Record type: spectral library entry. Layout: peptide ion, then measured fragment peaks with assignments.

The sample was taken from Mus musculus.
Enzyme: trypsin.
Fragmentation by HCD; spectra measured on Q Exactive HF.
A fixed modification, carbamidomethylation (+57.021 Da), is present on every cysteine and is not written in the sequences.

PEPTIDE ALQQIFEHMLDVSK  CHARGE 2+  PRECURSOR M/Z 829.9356
    (147.11 33) = y1
    (157.13 56) = a2
    (185.13 36) = b2
    (234.15 45) = y2
    (242.15 14) = LQ internal
    (257.12 32) = QQ internal
    (284.16 49)
    (300.14 18)
    (302.17 15)
    (305.06 30)
    (313.19 32) = b3
    (330.21 15)
    (333.21 27) = y3
    (345.16 14)
    (441.25 26) = b4
    (446.24 100)
    (448.24 19) = y4
    (554.33 15) = b5
    (561.33 16) = y5
    (597.80 24)
    (692.37 16) = y6
    (720.35 14)
    (728.87 30) = y12-H2O^2+
    (729.37 37) = y12-NH3^2+
    (798.38 23)
    (840.39 17)
    (872.40 16)
    (908.56 29)
    (953.48 17)
    (958.47 27) = y8
    (1081.53 14)
    (1094.64 20)
    (1105.54 80) = y9
    (1130.59 46)
    (1194.59 46)
    (1218.62 38) = y10
    (1315.63 14)
    (1326.65 30) = b11
    (1329.65 16) = y11-NH3
    (1346.68 21) = y11
Certainty: high

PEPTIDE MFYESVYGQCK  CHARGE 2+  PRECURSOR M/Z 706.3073
    (147.11 3) = y1
    (206.10 22)
    (209.04 15)
    (209.05 3)
    (251.12 100) = a2
    (265.12 10) = YE-CO internal
    (279.12 43) = b2
    (283.14 11) = FY-CO internal
    (289.13 4) = y2-H2O
    (290.12 2) = y2-NH3
    (293.11 14) = YE internal
    (300.14 3)
    (305.06 3)
    (307.14 27) = y2
    (311.14 6) = FY internal
    (346.12 3) = GQC internal
    (349.15 4) = YGQ internal
    (362.14 6) = YES-H2O internal
    (380.15 6) = YES internal
    (417.19 4) = y3-H2O
    (418.18 6) = y3-NH3
    (435.20 5) = y3
    (440.18 4) = FYE internal
    (442.18 11) = b3
    (447.21 4)
    (461.20 3)
    (475.20 3) = y4-NH3
    (492.22 36) = y4
    (509.18 3) = YGQC internal
    (571.22 3) = b4
    (638.26 3) = y5-NH3
    (655.29 51) = y5
    (754.36 16) = y6
    (841.39 52) = y7
    (952.42 8) = y8-H2O
    (970.43 36) = y8
    (1115.48 3) = y9-H2O
    (1116.47 4) = y9-NH3
    (1133.50 48) = y9
    (1280.56 9) = y10
Certainty: high

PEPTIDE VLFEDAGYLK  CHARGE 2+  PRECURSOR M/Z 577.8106
    (145.05 8)
    (147.11 14) = y1
    (149.05 4)
    (159.09 5)
    (167.06 4)
    (173.13 6)
    (175.12 5)
    (185.17 100) = a2
    (201.12 8)
    (213.16 44) = b2
    (221.08 8)
    (226.08 4)
    (233.16 12) = LF-CO internal
    (239.10 17)
    (248.16 4)
    (249.12 12) = FE-CO internal
    (260.20 9) = y2
    (261.16 8) = LF internal
    (277.12 7) = FE internal
    (285.01 17)
    (299.06 16)
    (305.05 20)
    (305.07 11)
    (344.98 4)
    (355.07 57)
    (360.23 10) = b3
    (407.16 4) = DAGY internal
    (419.00 6)
    (423.26 5) = y3
    (480.28 9) = y4
    (551.32 19) = y5
    (666.35 25) = y6
    (672.35 4)
    (683.26 4)
    (723.14 7)
    (723.23 10)
    (777.38 4) = y7-H2O
    (795.39 24) = y7
    (942.46 95) = y8
    (1055.54 13) = y9
Certainty: high

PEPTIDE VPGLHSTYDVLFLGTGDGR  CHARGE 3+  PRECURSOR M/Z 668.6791
    (149.05 6)
    (173.13 8)
    (175.12 5) = y1
    (225.04 7)
    (232.14 41) = y2
    (233.17 14) = LF-CO internal
    (261.16 10) = LF internal
    (305.06 10)
    (341.02 7)
    (355.07 13)
    (357.07 5)
    (359.03 39)
    (361.03 14)
    (404.19 11) = y4
    (429.09 9)
    (430.09 12)
    (431.09 7)
    (436.20 13)
    (485.74 25) = b9^2+
    (505.24 17) = y5
    (521.27 7)
    (535.27 10) = b10^2+
    (542.28 7)
    (544.25 14) = y6-H2O
    (562.26 100) = y6
    (591.81 4) = b11^2+
    (657.33 7) = y7-H2O
    (675.34 42) = y7
    (804.40 6) = y8-H2O
    (822.41 36) = y8
    (871.39 8)
    (935.50 8) = y9
    (952.45 4) = b9-H2O
    (970.46 46) = b9
    (1041.54 5) = a10
    (1051.52 4) = b10-H2O
    (1069.53 41) = b10
    (1083.55 12)
    (1182.62 23) = b11
    (1329.68 7) = b12
Certainty: high